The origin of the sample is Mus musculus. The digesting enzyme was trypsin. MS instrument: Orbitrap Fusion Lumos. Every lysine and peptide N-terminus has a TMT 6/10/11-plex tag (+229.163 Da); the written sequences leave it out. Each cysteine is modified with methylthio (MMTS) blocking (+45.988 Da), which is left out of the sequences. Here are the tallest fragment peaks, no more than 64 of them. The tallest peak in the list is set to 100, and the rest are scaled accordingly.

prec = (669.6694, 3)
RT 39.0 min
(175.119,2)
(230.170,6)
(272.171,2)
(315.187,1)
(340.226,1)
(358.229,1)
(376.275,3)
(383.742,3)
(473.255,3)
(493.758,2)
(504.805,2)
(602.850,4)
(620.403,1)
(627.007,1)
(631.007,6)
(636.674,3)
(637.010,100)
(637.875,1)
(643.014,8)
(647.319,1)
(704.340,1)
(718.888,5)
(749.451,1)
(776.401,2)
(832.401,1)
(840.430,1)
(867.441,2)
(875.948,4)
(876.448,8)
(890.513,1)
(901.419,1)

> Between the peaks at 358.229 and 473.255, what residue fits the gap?
Peak-to-peak difference 115.026; matches aspartate (D), residue mass 115.027.

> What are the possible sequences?
QDSSGQS[Phospho]LESFKR - 0.99

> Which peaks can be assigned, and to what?
175.119 y1; 340.226 y3(2+); 383.742 y4(2+); 504.805 y6(2+); 358.229 b1; 473.255 b2; 647.319 b4; 704.340 b5; 832.401 b6; 749.451 y4-17; 718.888 y11-98(2+); 776.401 y12-98(2+); 901.419 b7-98; 637.010 parent-98(3+); 230.170 intact tag

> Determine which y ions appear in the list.
y1, y3, y4 and y6.

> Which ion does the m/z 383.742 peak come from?
m/z 383.742 corresponds to y4(2+), i.e. the last 4 residues (SFKR), charge 2+.